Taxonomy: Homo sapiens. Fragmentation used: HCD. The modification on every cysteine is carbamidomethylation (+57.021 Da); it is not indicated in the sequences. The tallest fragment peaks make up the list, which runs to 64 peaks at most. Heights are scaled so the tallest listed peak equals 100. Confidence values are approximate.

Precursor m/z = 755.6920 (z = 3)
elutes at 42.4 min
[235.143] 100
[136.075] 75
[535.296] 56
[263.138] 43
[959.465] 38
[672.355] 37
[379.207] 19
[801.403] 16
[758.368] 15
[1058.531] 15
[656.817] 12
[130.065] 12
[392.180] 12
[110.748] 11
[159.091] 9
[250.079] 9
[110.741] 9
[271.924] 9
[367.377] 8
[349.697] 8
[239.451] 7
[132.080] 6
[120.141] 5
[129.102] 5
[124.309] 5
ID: VYEWTAGQQGSVSAEHGVGFR
Reliability: 90%
Calculated mass: 2264.0610 Da | Taxon: Homo sapiens | Order not shown by the fragments: V1-Y2, W4-A6, G7-S11, S13-A14, G17-V18, G19-R21
What each peak is: {"379.207": "y3", "535.296": "y5", "672.355": "y6", "801.403": "y7", "959.465": "y9", "1058.531": "y10", "758.368": "y15(2+)", "263.138": "b2", "392.180": "b3", "656.817": "y13-H2O(2+)", "235.143": "a2", "136.075": "immonium Y", "159.091": "immonium W"}